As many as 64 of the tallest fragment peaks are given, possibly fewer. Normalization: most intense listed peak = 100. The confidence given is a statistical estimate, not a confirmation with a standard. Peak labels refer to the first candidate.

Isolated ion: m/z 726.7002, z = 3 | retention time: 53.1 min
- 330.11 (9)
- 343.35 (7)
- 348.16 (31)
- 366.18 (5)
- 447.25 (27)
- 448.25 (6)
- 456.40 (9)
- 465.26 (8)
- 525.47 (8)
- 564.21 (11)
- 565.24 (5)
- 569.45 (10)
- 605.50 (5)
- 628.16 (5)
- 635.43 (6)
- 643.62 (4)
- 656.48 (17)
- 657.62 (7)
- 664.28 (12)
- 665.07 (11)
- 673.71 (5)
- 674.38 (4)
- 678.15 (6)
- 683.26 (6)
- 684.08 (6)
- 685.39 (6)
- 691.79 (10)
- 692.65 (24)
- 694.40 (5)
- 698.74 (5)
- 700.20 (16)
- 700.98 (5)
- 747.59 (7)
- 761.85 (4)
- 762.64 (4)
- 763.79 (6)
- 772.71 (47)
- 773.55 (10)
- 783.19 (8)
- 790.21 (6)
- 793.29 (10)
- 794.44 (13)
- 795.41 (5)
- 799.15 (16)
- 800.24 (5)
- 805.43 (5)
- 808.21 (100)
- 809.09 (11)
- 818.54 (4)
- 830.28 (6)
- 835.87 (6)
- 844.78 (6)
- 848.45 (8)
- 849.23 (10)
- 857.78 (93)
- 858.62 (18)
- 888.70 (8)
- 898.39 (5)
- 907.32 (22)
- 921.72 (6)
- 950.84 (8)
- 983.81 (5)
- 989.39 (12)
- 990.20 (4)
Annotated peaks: 343.35 -> y3, 456.40 -> y4, 569.45 -> y5, 656.48 -> y6, 921.72 -> y8, 525.47 -> y9++, 664.28 -> y11++, 772.71 -> y13++, 808.21 -> y14++, 857.78 -> y15++, 907.32 -> y16++, 366.18 -> b3, 465.26 -> b4, 564.21 -> b5, 635.43 -> b6, 805.43 -> b14++, 799.15 -> y14-H2O++, 348.16 -> b3-H2O, 447.25 -> b4-H2O, 448.25 -> b4-H2O isotope, 565.24 -> b5 isotope, 657.62 -> y6 isotope
Peptide candidates:
1. (fo)-SYSVVASEYDKQHSILPAR | leaning
2. S(fo)YSVVASEYDKQHSILPAR | doubtful

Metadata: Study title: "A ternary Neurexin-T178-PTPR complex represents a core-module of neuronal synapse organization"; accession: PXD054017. The study covers Mus musculus and Rattus norvegicus. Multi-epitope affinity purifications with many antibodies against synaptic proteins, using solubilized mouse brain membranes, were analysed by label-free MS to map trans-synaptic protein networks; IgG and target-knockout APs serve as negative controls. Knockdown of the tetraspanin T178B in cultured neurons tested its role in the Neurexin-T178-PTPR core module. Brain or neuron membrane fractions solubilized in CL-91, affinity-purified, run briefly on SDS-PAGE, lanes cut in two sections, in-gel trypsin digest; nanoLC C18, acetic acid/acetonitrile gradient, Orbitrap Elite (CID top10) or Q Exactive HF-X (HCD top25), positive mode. Sample conditions: material: brain membrane fraction; treatment: affinity purification with anti-RTN4R; method: Orbitrap Elite, CID top10. Proteolytic enzyme: trypsin. Expect fragment mass errors of up to 0.5 m/z.